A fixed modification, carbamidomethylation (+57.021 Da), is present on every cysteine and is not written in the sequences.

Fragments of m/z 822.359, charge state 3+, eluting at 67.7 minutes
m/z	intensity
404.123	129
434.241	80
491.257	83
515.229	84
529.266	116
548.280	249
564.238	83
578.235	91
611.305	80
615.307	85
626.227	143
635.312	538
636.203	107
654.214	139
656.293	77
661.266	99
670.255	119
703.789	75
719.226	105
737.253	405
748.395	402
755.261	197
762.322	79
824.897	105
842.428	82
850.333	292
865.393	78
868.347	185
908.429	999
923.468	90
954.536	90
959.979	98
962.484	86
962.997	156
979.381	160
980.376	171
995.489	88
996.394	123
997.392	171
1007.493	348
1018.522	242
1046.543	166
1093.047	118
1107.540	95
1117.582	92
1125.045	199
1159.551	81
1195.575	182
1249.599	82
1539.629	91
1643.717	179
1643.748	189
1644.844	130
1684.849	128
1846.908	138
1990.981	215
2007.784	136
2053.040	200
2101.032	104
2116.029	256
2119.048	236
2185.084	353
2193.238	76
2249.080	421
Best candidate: CQDSYTLEGTDSTVCLSGGWTK - very high, 99%
Modifications: only the fixed ones; Monoisotopic mass: 2464.0523 Da; Share of listed intensity explained: 45%; Precursor neutral mass: 2464.055 Da; Residues whose order the peaks leave open: C1-D3, S4-Y5, G9-D11, S12-T13, W20-K22
Marked peaks: [(404.123, "b3+"), (434.241, "y3+"), (491.257, "y4+"), (548.280, "y5+"), (635.312, "y6+"), (636.203, "b5-H2O+"), (654.214, "b5+"), (737.253, "b6-H2O+"), (748.395, "y7+"), (755.261, "b6+"), (850.333, "b7-H2O+"), (868.347, "b7+"), (908.429, "y8+"), (979.381, "b8-H2O+"), (980.376, "b8-NH3+"), (997.392, "b8+"), (1007.493, "y9+"), (1195.575, "y11+"), (1539.629, "b14-H2O+")]

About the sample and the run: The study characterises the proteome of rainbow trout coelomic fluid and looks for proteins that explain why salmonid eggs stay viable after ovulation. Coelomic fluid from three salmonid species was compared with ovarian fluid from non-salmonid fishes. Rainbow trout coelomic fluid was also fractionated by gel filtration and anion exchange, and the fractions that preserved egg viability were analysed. The digest was prepared with trypsin. Recorded on timsTOF Pro.